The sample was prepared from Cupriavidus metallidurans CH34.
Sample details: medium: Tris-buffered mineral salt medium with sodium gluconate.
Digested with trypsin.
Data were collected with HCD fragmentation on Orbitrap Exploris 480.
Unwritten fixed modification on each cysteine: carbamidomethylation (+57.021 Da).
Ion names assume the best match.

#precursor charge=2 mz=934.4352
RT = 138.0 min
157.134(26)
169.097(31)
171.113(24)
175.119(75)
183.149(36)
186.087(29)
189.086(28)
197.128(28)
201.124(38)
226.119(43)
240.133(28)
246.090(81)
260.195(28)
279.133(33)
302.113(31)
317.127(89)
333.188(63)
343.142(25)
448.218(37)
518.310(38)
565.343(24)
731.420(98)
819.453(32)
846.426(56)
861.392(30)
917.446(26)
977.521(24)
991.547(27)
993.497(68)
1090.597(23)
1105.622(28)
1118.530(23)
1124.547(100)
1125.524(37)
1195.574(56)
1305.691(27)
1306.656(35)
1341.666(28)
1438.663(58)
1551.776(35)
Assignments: [(175.119, "y1 +R"), (333.188, "y3 +TG"), (448.218, "y4 +D"), (846.426, "y8"), (993.497, "y9 +F"), (1124.547, "y10 +M"), (1195.574, "y11 +A"), (1438.663, "y13 +DQ"), (246.090, "b2 +MN"), (317.127, "b3 +A"), (186.087, "internal-NA")]
Hits:
1) MNALDQAMFDALVDTGR (99%)
Modifications: none | Chemical formula: C78H126N22O27S2 | Cleavages seen: 10 of 16 | Observed mass: 1866.856 Da